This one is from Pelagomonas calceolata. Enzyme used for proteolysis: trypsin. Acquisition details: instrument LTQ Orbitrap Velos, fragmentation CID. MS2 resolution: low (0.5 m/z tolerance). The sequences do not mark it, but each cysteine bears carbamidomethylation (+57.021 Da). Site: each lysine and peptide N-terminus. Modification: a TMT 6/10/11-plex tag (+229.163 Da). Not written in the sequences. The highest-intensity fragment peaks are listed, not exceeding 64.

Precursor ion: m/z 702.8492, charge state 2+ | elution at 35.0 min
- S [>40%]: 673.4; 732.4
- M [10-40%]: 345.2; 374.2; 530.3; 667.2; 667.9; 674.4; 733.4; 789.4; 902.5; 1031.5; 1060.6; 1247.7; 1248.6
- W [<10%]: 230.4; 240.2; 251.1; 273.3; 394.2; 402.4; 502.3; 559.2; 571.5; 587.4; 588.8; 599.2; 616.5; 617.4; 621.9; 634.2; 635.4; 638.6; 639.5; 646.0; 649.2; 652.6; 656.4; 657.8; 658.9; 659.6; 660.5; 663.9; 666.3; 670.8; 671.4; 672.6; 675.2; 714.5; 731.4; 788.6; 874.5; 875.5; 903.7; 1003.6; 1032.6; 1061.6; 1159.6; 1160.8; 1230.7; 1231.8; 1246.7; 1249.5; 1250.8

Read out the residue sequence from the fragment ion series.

The neutral mass is 1403.684 Da for the 2+ precursor at m/z 702.8492.

Reading the y ions from the C-terminus, with water plus a proton (19.018) as the start:
y? 616.5: +597.5 = residues not identified by this step
y? 673.4: +56.9 = G
y? 1060.6: +387.2 = residues not identified by this step
From the end of the y ladder to the whole peptide (MH+): 344.1 = D with the terminal +229.16

b ladder as read from the N-terminus, with a proton (1.007) as the base:
b1 345.2: +344.2 = D with the terminal +229.16
b3 530.3: +185.1 = a gap consistent with A + N, or G + Q
b4 617.4: +87.1 = S
b5 732.4: +115.0 = D
b6 789.4: +57.0 = G
b7 902.5: +113.1 = L/I
b8 1031.5: +129.0 = E
b9 1159.6: +128.1 = Q
b10 1230.7: +71.1 = A
MH+ minus water minus the last b ion: 156.0 = R

Reading, N- to C-terminus: D[185.1]SDGLEQAR (unresolved stretches are given as masses). Each L may be isoleucine.

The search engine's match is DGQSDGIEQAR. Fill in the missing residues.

GQ weighs 185.080, for the gap of 185.1.
Total: 1403.684 Da calculated, 1403.684 Da from the precursor.

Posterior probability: 0.99
Annotation: y5 = 616.5; y6 = 673.4; y10 = 1060.6; b1 = 345.2; b3 = 530.3; b4 = 617.4; b5 = 732.4; b6 = 789.4; b7 = 902.5; b8 = 1031.5; b9 = 1159.6; b10 = 1230.7; y6-NH3 = 656.4; a3 = 502.3; a7 = 874.5; y3 or a2 = 374.2; y6 isotope = 674.4; b5 isotope = 733.4; b8 isotope = 1032.6; y10 isotope = 1061.6; b9 isotope = 1160.8; b10 isotope = 1231.8